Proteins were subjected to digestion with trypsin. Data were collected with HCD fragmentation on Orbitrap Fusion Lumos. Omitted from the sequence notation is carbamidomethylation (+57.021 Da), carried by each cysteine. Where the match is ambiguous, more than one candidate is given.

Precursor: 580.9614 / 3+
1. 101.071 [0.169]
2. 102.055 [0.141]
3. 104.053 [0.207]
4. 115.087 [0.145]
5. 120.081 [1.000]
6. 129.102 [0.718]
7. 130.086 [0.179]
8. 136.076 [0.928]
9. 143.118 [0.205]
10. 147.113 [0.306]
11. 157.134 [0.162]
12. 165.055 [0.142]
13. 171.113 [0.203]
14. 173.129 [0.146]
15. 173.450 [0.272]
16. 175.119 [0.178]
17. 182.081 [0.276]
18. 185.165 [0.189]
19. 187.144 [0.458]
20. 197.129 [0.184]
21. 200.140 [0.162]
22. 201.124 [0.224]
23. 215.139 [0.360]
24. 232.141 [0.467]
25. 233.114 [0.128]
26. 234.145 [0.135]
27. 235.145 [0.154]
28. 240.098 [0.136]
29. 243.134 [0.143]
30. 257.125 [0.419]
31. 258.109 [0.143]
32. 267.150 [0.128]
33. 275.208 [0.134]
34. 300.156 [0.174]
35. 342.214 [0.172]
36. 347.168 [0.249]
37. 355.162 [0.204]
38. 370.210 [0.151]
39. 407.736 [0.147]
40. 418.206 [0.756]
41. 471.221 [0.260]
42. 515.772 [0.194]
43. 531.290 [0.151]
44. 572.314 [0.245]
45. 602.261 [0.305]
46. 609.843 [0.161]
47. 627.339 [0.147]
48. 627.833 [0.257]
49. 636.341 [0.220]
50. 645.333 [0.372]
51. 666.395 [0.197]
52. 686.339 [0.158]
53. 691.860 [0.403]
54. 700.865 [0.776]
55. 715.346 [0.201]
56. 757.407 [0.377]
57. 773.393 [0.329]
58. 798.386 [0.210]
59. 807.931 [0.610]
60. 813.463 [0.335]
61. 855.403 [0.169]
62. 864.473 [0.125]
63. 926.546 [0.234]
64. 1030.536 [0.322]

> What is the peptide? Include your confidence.
1. AANLPEQMIQNIAN(+0.98)GR - 99%

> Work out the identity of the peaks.
m/z 175.119: y1
m/z 232.141: y2
m/z 347.168: y3
m/z 418.206: y4
m/z 531.290: y5
m/z 645.333: y6
m/z 773.393: y7
m/z 686.339: y12++
m/z 257.125: b3
m/z 370.210: b4
m/z 855.403: b8
m/z 240.098: b3-NH3
m/z 115.087: a2
m/z 342.214: a4
m/z 300.156: IAN(+0.98) internal
m/z 355.162: PEQ internal
m/z 101.071: Q immonium
m/z 102.055: E immonium
m/z 104.053: M immonium